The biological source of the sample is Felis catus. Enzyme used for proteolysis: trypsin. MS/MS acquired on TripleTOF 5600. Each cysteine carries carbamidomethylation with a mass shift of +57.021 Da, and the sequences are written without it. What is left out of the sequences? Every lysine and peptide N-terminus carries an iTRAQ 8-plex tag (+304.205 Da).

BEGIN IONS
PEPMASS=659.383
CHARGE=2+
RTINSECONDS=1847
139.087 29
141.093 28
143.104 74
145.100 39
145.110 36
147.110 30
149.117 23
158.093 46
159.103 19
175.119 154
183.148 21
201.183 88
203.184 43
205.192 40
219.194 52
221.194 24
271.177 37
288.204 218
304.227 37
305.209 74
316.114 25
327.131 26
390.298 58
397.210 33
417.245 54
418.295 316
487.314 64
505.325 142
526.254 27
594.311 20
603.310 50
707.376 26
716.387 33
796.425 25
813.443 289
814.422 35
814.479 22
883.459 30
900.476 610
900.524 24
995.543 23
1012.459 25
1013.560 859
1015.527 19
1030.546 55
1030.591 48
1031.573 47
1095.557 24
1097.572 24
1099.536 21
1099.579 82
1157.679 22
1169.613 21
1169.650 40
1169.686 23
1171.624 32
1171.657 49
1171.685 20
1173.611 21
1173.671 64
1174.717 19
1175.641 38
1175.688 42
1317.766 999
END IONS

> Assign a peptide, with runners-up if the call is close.
* LSPLGEELR - 99%

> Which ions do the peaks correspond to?
mz,ion
158.093,y1-17
175.119,y1
271.177,y2-17
288.204,y2
316.114,internal GEE
390.298,a1
397.210,internal PLGE
417.245,y3
418.295,b1
487.314,b2-18
505.325,b2
603.310,y5
716.387,y6
796.425,y7-17
813.443,y7
883.459,y8-17
900.476,y8
1317.766,precursor

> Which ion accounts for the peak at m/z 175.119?
Ion: y1. m/z: 175.119. Corresponds to the last residue (R), charge 1+.

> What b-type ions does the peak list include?
b1 and b2.

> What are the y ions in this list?
y1, y2, y3, y5, y6, y7 and y8.

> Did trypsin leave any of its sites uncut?
There are none.